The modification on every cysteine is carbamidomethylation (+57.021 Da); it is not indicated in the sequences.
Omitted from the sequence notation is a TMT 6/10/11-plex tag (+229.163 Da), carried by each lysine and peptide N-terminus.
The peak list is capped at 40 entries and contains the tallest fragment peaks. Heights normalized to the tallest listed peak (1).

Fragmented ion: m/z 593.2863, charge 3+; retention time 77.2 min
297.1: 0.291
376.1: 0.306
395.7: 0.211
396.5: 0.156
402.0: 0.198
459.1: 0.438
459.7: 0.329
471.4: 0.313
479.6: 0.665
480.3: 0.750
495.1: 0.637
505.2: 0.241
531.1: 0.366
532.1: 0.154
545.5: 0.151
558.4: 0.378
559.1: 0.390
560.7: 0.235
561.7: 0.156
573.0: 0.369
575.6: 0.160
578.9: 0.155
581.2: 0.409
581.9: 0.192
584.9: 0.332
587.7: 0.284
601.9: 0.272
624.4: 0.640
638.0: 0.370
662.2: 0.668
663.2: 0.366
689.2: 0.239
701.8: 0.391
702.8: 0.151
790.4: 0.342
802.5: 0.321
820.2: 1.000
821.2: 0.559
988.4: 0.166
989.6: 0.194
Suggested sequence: ICDSDPAQMENIR
Estimated confidence: high, 99%
Theoretical neutral mass: 1776.8338 Da | Precursor mass error: +1.9 ppm | Matched intensity: 58% | Bond coverage: 9 of 12 | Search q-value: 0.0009 | Precursor neutral mass: 1776.837 Da | Residues the ladder does not order: I1-C2, S4-D5, N11-I12
Explained peaks:
  820.2 b5
  662.2 y5
  479.6 y8^2
  624.4 b9^2
  495.1 b7^2
  821.2 b5+i
  459.1 b6^2
  581.2 y10^2
  559.1 b8^2
  638.0 y11^2
  531.1 y4
  663.2 y5+i
  790.4 y6
  802.5 b12^2
  689.2 b10^2
  395.7 y6^2
  402.0 y3
  988.4 b7
  532.1 y4+i

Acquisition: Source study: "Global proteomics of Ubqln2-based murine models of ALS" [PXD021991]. The study covers Homo sapiens and Mus musculus. Digestion enzyme: trypsin. Fragmentation technique: CID. The fragment scans are low resolution (about ±0.5 m/z).